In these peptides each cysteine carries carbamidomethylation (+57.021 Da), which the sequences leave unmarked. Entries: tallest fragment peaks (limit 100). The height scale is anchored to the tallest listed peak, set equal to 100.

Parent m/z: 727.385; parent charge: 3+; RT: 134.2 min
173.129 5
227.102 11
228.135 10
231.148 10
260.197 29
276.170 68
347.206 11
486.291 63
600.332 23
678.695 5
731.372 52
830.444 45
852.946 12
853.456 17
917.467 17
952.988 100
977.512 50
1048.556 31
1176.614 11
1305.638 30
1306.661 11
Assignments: 260.197 is y2, 486.291 is y4, 600.332 is y5, 731.372 is y6, 830.444 is y7, 977.512 is y8, 1048.556 is y9, 1176.614 is y10, 1305.638 is y11, 852.946 is y15^2+, 917.467 is y16^2+, 952.988 is y17^2+, 276.170 is b2, 347.206 is b3, 227.102 is PE internal, 853.456 is y15^2+ 13C
Best hit: FKAEASLKEQAFVMNPEIK
P(correct): 99%
Competing matches: none
Modified residues: none | Formula: C99H158N24O29S | Calculated mass: 2179.1347 Da | Intensity explained: 93% | Cleavages seen: 12 of 18 | Protein match: Elongation factor Ts (tsf, Q88MH9) | Location: 225-243 | Taxon: Pseudomonas putida

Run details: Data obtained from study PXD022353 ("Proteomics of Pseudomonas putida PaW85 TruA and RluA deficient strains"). The sample comes from Pseudomonas putida KT2440. Recorded for this sample: strain: PaW85 (KT2440 isogenic); material: whole cells; genotype: wild type; medium: M9 glucose + casamino acids; time: mid-log phase. Cleavage enzyme: trypsin. Acquisition was done on LTQ Orbitrap XL.